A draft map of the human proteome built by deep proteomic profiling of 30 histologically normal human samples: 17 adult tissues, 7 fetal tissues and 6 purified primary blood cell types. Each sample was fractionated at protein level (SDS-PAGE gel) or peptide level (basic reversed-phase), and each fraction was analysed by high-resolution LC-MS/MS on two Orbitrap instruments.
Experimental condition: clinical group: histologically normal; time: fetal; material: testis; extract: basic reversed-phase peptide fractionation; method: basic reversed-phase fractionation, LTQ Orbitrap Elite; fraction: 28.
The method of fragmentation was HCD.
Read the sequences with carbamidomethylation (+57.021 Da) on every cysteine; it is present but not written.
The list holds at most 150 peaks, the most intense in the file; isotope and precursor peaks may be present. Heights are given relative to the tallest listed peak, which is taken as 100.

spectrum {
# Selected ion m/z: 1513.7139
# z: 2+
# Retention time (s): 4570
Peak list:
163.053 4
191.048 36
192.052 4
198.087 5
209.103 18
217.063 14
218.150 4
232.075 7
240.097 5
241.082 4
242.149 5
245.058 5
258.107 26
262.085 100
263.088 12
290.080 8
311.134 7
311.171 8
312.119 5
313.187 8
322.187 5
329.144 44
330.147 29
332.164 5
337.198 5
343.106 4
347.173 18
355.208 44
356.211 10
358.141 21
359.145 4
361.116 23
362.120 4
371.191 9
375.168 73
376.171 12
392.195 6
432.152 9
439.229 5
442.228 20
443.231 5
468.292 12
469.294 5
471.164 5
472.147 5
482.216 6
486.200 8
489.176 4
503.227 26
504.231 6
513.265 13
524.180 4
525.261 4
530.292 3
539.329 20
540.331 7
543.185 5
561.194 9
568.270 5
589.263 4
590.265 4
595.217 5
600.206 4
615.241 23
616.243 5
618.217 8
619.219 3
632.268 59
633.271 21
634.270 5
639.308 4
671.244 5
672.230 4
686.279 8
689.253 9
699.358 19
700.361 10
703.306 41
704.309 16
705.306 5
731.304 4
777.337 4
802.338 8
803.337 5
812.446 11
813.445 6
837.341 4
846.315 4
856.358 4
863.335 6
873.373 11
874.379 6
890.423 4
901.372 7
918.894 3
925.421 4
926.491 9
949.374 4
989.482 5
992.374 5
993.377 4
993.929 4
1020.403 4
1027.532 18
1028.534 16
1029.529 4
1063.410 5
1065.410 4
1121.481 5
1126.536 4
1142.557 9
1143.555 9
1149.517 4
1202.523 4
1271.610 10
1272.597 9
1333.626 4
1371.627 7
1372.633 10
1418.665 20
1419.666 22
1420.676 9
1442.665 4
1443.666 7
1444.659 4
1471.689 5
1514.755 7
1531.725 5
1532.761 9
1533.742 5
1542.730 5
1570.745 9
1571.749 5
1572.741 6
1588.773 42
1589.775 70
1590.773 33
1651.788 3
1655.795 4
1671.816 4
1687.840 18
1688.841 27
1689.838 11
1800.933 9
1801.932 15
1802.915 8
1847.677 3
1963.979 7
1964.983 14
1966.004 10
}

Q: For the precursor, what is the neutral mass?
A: Result 3025.413 Da; calc: (m/z − 1.00728) × 2.

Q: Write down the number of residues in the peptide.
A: Its length is 26 residues.

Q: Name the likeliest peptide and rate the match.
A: [Carbamyl]-M[Oxidation]ALQEACEAYLVGLFEDTNLCAIHAK
Assignment confidence: 0.99

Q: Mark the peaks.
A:
b2	262.09
b3	375.17
y14 isotope	1589.78
b5	632.27
y3	355.21
QEA internal	329.14
y14	1588.77
b6	703.31
b1	191.05
y14 2nd isotope	1590.77
y15 isotope	1688.84
QE internal	258.11
b4	503.23
b5-NH3	615.24
EAC internal	361.12
y12 isotope	1419.67
b5 isotope	633.27
y12	1418.67
ALQE internal	442.23
y5	539.33
y6	699.36
a3	347.17
HA internal	209.10
y9	1027.53
y15	1687.84
b6 isotope	704.31
y9 isotope	1028.53
y16 isotope	1801.93
y17 isotope	1964.98
b3 isotope	376.17
b2 isotope	263.09
y4	468.29
y15 2nd isotope	1689.84
y7	812.45
y11	1271.61
y3 isotope	356.21
y6 isotope	700.36
y12 2nd isotope	1420.68
y8	926.49
y16	1800.93
LQE internal	371.19
y10 isotope	1143.56
ACEA internal	432.15
y10	1142.56
ALQ internal	313.19
b4-NH3	486.20
b3-CH4SO	311.17
b6-NH3	686.28
CE internal	290.08
AC internal	232.08
QEA-H2O internal	311.13
y17	1963.98
y5 isotope	540.33
b4 isotope	504.23
y7 isotope	813.45
b7	863.34
CAIH internal	482.22
b5-NH3 isotope	616.24
y3-H2O	337.20
b6 2nd isotope	705.31
b8	992.37
b9	1063.41
ALQE internal isotope	443.23
AIH internal	322.19
QE-H2O internal	240.10
b5 2nd isotope	634.27
b4-CH4SO	439.23
y4 isotope	469.29
b2-CH4SO	198.09
b5-CH4SO	568.27
LQ internal	242.15
b7-NH3	846.32
EAC internal isotope	362.12
y9 2nd isotope	1029.53
b8 isotope	993.38
CEAY internal	524.18
EAC-H2O internal	343.11
a1	163.05
QEAC internal	489.18
b1 isotope	192.05
b6-CH4SO	639.31
y2	218.15

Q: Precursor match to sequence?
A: That is an error of +4.9 ppm, since the calculated m/z is 1513.7065.

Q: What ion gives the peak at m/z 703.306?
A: At m/z 703.306 the ion is b6, which denotes the first 6 residues (MALQEA), charge 1+.

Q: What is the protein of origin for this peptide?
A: Histone H3.1 (H3C1, P68431), residues 91 to 116.